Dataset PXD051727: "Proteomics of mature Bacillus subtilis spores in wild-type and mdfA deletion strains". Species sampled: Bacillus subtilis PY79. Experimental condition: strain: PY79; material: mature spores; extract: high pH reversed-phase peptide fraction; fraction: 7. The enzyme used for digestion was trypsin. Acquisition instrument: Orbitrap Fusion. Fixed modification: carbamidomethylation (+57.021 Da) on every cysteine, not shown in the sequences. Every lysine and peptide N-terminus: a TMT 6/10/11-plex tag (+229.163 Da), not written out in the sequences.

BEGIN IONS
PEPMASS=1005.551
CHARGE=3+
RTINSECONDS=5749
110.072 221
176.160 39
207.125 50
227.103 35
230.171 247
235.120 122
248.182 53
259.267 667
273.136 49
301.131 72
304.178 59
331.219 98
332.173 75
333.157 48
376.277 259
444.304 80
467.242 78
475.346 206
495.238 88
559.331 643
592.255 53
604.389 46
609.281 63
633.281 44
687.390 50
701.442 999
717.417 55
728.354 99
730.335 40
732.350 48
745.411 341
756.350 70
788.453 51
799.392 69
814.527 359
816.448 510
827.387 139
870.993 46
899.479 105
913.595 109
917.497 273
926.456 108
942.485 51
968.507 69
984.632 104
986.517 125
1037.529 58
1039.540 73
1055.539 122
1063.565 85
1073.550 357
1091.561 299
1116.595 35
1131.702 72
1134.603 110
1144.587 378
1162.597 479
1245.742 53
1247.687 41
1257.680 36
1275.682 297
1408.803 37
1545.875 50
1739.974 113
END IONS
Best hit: TLDWATSSAIPPHYNFAVLPEVK (0.99)
PTMs: only the fixed ones
Formula: C136[13C]8H218N30[15N]2O38
Bonds covered: 20 of 22
From protein: Quinol oxidase subunit 1 (qoxB, P34956)
Residues: 534-556
Stretches of unproven order: none
Fragment matches: y1 +K at 376.277, y2 +V at 475.346, y3 +E at 604.389, y4 +P at 701.442, y5 +L at 814.527, y6 +V at 913.595, y7 +A at 984.632, y8 +F at 1131.702, y9 +N at 1245.742, y10 +Y at 1408.803, y11 +H at 1545.875, y13 +PP at 1739.974, b1 +T at 331.219, b2 +L at 444.304, b3 +D at 559.331, b4 +W at 745.411, b5 +A at 816.448, b6 +T at 917.497, b8 +SS at 1091.561, b9 +A at 1162.597, b10 +I at 1275.682, b15++ at 942.485, b6-H2O at 899.479, b7-H2O at 986.517, b8-H2O at 1073.550, b9-H2O at 1144.587, b10-H2O at 1257.680, a4 at 717.417, a5 at 788.453, a8 at 1063.565, a9 at 1134.603, a10 at 1247.687, int PH-CO at 207.125, int PE at 227.103, int PH at 235.120, int HY-CO at 273.136, int HY at 301.131, int PPH at 332.173, int NFA at 333.157, int PPHY at 495.238, int PPHYN at 609.281, int PHYNFA at 730.335, int PPHYNF at 756.350, imm. H at 110.072, whole tag at 230.171